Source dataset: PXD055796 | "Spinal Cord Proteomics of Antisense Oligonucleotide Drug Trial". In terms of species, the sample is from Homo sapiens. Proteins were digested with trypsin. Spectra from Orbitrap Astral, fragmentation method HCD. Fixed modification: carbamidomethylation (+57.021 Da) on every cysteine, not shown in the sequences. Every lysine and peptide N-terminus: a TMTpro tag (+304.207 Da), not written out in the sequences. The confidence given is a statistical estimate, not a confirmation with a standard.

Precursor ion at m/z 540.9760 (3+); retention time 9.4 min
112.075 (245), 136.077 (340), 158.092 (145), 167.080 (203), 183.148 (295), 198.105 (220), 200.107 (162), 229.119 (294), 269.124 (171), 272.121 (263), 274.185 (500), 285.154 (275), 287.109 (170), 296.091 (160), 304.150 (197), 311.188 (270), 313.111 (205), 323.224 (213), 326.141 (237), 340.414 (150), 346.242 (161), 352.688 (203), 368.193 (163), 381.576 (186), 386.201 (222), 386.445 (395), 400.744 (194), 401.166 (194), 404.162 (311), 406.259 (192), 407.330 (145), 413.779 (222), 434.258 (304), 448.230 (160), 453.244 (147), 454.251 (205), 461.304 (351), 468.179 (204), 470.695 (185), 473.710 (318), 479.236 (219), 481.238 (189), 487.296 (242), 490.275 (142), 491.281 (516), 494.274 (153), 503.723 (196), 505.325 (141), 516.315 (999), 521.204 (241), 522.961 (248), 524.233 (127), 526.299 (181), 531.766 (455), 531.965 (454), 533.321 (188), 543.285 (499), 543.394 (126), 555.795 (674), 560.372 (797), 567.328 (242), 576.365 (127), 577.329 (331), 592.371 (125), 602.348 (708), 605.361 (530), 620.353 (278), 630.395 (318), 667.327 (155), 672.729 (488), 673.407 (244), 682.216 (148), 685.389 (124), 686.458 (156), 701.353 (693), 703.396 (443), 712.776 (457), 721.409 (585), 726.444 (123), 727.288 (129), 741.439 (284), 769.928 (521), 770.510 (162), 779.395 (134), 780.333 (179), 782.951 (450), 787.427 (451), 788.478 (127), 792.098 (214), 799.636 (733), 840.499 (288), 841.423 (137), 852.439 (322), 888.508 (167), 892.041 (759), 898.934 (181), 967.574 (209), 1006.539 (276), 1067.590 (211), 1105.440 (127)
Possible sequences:
1. EVSTLDGVLEVR - firm, 99%
Modifications: only the fixed ones; Elemental formula: C64[13C]7H122N16[15N]2O24; Monoisotopic mass: 1619.9055 Da; Precursor error: +0.4 ppm; Protein match: Zinc transporter 6 (SLC30A6, Q6NXT4); Location: 272-283; Species: Homo sapiens
Labelled peaks:
274.185	y(2)
516.315	y(4)
787.427	y(7)
434.258	b(1)
533.321	b(2)
620.353	b(3)
721.409	b(4)
1006.539	b(7)
158.092	y(1)-NH3
386.201	y(3)-NH3
602.348	b(3)-H2O
703.396	b(4)-H2O
406.259	a(1)
505.325	a(2)
592.371	a(3)